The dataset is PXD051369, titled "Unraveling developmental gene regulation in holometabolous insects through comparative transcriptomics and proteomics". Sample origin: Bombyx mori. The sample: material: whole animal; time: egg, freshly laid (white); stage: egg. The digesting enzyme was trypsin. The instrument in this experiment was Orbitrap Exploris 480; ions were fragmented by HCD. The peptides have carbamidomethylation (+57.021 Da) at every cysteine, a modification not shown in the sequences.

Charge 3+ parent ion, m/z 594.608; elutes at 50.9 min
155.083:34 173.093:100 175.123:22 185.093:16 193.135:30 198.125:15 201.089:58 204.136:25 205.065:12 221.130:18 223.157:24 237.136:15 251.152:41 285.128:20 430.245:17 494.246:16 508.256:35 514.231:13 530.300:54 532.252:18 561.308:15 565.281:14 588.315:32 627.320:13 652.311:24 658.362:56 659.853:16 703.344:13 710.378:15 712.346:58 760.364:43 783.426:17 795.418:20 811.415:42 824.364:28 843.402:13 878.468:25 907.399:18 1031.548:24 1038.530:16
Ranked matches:
1. HLEQFGVM[Oxidation]GDSATAM[Oxidation]R (prob. 0.99)
PTMs: oxidation on M8 and oxidation on M15; Molecular formula: C73H116N22O26S2; Theoretical neutral mass: 1780.7873 Da; Backbone bonds with an ion: 9 of 15; Precursor neutral mass: 1780.802 Da
Peak labels:
155.083 34 unassigned
173.093 100 unassigned
175.123 22 y1
185.093 16 unassigned
193.135 30 unassigned
198.125 15 unassigned
201.089 58 unassigned
204.136 25 unassigned
205.065 12 unassigned
221.130 18 unassigned
223.157 24 a2
237.136 15 unassigned
251.152 41 b2
285.128 20 unassigned
430.245 17 y4-CH4SO
494.246 16 y4
508.256 35 b4
514.231 13 unassigned
530.300 54 unassigned
532.252 18 unassigned
561.308 15 unassigned
565.281 14 y5
588.315 32 y6-CH4SO
627.320 13 unassigned
652.311 24 y6
658.362 56 unassigned
659.853 16 unassigned
703.344 13 y7-CH4SO
710.378 15 unassigned
712.346 58 b6
760.364 43 y8-CH4SO
783.426 17 a7
795.418 20 unassigned
811.415 42 b7
824.364 28 y8
843.402 13 unassigned
878.468 25 unassigned
907.399 18 y9-CH4SO
1031.548 24 unassigned
1038.530 16 unassigned